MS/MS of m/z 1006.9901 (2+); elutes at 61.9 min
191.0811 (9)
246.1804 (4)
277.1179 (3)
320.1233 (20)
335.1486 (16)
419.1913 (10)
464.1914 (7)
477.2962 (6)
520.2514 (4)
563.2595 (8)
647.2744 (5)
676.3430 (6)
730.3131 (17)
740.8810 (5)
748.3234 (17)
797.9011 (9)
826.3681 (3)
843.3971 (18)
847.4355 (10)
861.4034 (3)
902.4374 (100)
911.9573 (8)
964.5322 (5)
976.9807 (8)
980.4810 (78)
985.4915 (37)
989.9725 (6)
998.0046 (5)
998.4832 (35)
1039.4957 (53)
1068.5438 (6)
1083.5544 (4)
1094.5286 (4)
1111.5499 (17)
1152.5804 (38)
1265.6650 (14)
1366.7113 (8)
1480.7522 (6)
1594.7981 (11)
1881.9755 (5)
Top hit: [Carbamyl]-FEVNNTILHPEIVEC[Carbamidomethyl]R
Reliability: 0.99
Precursor mass error: -6.4 ppm | Cleavages seen: 13 of 15 | Taxon: Homo sapiens | Stretches of unproven order: P10-E11, C15-R16
Assigned peaks: y7 = 902.4374, y8 = 1039.4957, y9 = 1152.5804, p-NH3(2+) = 998.4832, b2 = 320.1233, b7-H2O = 843.3971, b6-H2O = 730.3131, b9 = 1111.5499, b6 = 748.3234, y2 = 335.1486, y10 = 1265.6650, y13 = 1594.7981, y14(2+) = 847.4355, b3 = 419.1913, y13(2+) = 797.9011, b1 = 191.0811, y4 = 563.2595, y11 = 1366.7113, y15(2+) = 911.9573, y3 = 464.1914, y5 = 676.3430, y12 = 1480.7522, b5 = 647.2744, y12(2+) = 740.8810, a9 = 1083.5544, b9-NH3 = 1094.5286, y8(2+) = 520.2514, b7 = 861.4034

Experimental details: Sample from Homo sapiens. Experimental condition: strain: BT-474; material: cultured breast cancer cells; extract: full proteome, hydrophilic strong anion exchange fractionation; fraction: 13. Digestion was done with trypsin. Fragmented by HCD.